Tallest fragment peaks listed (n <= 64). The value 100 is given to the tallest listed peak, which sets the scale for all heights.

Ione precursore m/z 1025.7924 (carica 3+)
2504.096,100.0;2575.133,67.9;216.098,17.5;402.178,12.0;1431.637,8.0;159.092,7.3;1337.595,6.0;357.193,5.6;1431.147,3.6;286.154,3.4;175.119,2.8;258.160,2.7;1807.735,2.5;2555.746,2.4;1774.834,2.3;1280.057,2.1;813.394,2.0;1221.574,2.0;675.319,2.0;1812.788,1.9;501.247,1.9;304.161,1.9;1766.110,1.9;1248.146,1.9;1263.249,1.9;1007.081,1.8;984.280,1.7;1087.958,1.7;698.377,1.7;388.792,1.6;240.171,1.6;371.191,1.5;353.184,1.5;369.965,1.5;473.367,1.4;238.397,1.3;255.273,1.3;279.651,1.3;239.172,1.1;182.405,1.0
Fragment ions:
| m/z | ion |
|---|---|
| 175.119 | y1 |
| 304.161 | y2 |
| 2504.096 | y22 |
| 2575.133 | y23 |
| 1337.595 | y24^2 |
| 216.098 | b2 |
| 402.178 | b3 |
| 501.247 | b4 |
| 286.154 | y2-18 |
| 357.193 | internal WVA |
| 371.191 | internal PSSV |
| 159.092 | immonium W |
Candidate: SQWVAPSSVVLDDEGQNEDDVEKDEER (about even, 60%)
Observed mass: 3074.355 Da

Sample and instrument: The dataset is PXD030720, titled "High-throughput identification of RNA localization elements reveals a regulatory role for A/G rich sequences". The biological material was derived from Mus musculus. Proteins were subjected to digestion with trypsin. Data were collected on Q Exactive HF. Multiply charged fragments may be listed at their singly charged m/z, since the data were charge-deconvoluted.